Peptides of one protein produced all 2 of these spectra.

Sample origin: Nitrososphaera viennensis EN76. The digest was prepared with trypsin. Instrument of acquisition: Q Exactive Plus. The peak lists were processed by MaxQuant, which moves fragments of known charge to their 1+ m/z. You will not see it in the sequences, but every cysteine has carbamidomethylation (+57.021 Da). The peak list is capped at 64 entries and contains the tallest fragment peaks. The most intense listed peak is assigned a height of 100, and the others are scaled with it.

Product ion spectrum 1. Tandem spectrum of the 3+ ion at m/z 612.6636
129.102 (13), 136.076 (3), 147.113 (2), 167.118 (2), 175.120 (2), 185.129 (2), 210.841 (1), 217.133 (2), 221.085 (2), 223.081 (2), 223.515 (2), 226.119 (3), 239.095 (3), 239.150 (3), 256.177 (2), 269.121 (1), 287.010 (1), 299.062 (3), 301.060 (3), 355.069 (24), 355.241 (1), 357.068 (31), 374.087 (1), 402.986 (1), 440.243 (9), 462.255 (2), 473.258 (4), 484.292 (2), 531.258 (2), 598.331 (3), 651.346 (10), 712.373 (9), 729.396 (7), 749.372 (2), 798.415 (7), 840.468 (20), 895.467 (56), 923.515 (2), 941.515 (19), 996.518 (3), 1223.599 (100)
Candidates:
1. VRVENNKTPFTGQFAK, 99%
Fragment assignments: y8 (895.467), b7 (840.468), b8 (941.515), y1-H2O (129.102), y6 (651.346), b6 (712.373), y7 (798.415), y9 (996.518), b5 (598.331), b2-NH3 (239.150), b8-H2O²⁺ (462.255), b2 (256.177), internal PFTGQ (531.258), y1 (147.113), b4 (484.292), b3 (355.241)

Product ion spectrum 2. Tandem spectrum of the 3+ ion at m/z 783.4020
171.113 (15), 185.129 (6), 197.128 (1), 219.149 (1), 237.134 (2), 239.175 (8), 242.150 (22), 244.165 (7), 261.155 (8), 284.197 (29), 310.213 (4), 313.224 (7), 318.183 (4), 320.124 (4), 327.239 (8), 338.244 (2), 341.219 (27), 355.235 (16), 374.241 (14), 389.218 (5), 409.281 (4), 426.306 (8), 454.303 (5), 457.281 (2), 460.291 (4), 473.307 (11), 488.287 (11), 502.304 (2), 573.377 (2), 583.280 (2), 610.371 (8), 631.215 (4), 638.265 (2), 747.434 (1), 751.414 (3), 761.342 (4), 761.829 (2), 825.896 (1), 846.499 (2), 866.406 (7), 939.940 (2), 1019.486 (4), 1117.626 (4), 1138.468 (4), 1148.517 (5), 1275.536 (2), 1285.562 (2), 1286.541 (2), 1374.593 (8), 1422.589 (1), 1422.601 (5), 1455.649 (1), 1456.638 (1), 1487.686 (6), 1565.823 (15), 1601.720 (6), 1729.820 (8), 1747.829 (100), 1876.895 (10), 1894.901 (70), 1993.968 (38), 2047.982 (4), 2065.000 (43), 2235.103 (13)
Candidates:
1. IGIAVFPGSNCDRDVHHVLNK, 99%
Fragment assignments: y15 (1747.829), y16 (1894.901), y18 (2065.000), y17 (1993.968), b3 (284.197), internal GIAV (341.219), internal GIA (242.150), b4 (355.235), b2 (171.113), y3 (374.241), y20 (2235.103), y4 (473.307), y16-H2O (1876.895), y5 (610.371), y15-H2O (1729.820), a5 (426.306), y2 (261.155), a4 (327.239), internal IA (185.129), b5 (454.303), internal AVF (318.183), y18-NH3 (2047.982), y9 (1117.626), internal PGSNCD (631.215), internal VH (237.134), y7 (846.499), y14²⁺ (825.896), y6 (747.434)

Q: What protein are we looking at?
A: Phosphoribosylformylglycinamidine synthase subunit PurQ (purQ, A0A060HGZ6).

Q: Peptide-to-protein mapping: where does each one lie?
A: IGIAVFPGSNCDRDVHHVLNK (3-23), VRVENNKTPFTGQFAK (117-132).

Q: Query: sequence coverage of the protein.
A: Coverage by residue: 37 of 232 (16%).